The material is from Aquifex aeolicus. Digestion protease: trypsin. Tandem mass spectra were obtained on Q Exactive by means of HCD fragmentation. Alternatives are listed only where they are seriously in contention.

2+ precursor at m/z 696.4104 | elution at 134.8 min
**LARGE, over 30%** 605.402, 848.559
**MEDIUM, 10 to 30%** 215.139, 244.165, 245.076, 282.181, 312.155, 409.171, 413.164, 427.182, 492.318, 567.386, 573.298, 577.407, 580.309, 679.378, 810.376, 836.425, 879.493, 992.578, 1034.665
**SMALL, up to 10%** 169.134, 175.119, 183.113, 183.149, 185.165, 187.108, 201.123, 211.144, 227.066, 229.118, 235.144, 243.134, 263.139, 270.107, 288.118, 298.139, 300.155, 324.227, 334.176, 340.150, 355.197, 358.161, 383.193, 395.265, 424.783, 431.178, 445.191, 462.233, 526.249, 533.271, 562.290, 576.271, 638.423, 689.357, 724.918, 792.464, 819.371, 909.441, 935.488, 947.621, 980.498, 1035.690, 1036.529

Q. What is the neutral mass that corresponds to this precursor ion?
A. Using (m/z − 1.00728) × 2, the mass is 1390.806 Da.

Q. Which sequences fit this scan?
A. EDISVPLAPLLPK, probability 99%

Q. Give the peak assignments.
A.
m/z 244.165: y(2)
m/z 567.386: y(5)
m/z 638.423: y(6)
m/z 848.559: y(8)
m/z 424.783: y(8)(2+)
m/z 947.621: y(9)
m/z 1034.665: y(10)
m/z 245.076: b(2)
m/z 358.161: b(3)
m/z 445.191: b(4)
m/z 227.066: b(2)-H2O
m/z 340.150: b(3)-H2O
m/z 427.182: b(4)-H2O
m/z 526.249: b(5)-H2O
m/z 282.181: int. PLA
m/z 324.227: int. PLL
m/z 395.265: int. LAPL
m/z 492.318: int. PLAPL
m/z 605.402: int. PLAPLL

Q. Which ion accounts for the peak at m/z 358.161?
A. m/z 358.161 is identified as b(3), representing the first 3 residues (EDI), charge 1+.

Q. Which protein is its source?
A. Sulfide-quinone reductase (sqr, O67931), residues 56 to 68.

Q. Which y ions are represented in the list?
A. y2, y5, y6, y8, y9 and y10.